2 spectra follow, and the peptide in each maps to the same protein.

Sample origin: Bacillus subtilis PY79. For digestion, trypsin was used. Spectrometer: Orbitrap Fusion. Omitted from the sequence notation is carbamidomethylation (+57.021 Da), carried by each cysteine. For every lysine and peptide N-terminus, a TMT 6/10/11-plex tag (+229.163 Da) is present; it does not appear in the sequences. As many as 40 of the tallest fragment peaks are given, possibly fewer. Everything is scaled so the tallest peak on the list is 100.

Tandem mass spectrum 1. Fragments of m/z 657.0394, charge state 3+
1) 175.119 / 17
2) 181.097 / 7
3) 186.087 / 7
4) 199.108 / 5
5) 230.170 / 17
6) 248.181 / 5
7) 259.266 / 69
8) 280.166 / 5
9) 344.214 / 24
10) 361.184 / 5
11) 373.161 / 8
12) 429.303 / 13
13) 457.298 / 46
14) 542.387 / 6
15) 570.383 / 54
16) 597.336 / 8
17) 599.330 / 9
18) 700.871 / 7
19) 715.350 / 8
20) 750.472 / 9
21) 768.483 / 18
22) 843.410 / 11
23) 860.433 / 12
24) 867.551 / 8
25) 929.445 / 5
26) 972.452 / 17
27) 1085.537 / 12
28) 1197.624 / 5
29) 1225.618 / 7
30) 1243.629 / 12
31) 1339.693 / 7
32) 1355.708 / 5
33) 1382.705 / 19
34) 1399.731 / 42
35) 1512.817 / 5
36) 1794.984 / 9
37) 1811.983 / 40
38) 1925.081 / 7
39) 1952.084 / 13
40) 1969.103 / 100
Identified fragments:
175.119  y1 +R
361.184  y3 +GE
181.097  y3^2
860.433  y7
1399.731  y12
1512.817  y13 +I
344.214  b1 +N
457.298  b2 +L
570.383  b3 +I
768.483  b5 +PT
867.551  b6 +V
1794.984  b14
715.350  y6-NH3
843.410  y7-NH3
972.452  y8-NH3
1085.537  y9-NH3
1382.705  y12-NH3
750.472  b5-H2O
429.303  a2
542.387  a3
1969.103  precursor
199.108  internal PT
230.170  whole tag
Putative peptide: NLIPTVIEQTNRGER, 0.99

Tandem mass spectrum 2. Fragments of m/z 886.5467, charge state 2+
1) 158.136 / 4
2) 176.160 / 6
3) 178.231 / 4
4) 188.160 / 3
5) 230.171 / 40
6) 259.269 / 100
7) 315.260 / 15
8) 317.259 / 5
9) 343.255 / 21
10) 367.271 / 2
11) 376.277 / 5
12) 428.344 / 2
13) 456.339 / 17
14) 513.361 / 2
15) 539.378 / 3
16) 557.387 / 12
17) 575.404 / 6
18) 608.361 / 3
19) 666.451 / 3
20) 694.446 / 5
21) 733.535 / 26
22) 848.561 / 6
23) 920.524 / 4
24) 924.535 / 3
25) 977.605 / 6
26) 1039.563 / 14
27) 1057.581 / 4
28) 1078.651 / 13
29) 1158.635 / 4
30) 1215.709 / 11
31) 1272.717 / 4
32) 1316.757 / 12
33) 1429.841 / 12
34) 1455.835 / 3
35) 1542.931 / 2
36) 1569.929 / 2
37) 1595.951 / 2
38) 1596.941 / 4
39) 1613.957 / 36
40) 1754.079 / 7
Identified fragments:
376.277  y1 +K
733.535  y2 +K
848.561  y3 +D
977.605  y4 +E
1078.651  y5 +T
1215.709  y6 +H
608.361  y6^2
1316.757  y7 +T
1429.841  y8 +L
343.255  b1 +I
456.339  b2 +L
557.387  b3 +T
694.446  b4 +H
924.535  b6 +TE
1039.563  b7 +D
539.378  b3-H2O
315.260  a1
428.344  a2
666.451  a4
230.171  whole tag
Putative peptide: ILTHTEDKK, 0.99

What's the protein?
ATP-dependent Clp protease proteolytic subunit (clpP, P80244).

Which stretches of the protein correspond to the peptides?
NLIPTVIEQTNRGER (2-16), ILTHTEDKK (189-197).

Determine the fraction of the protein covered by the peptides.
12% of the sequence (24 out of 197 residues).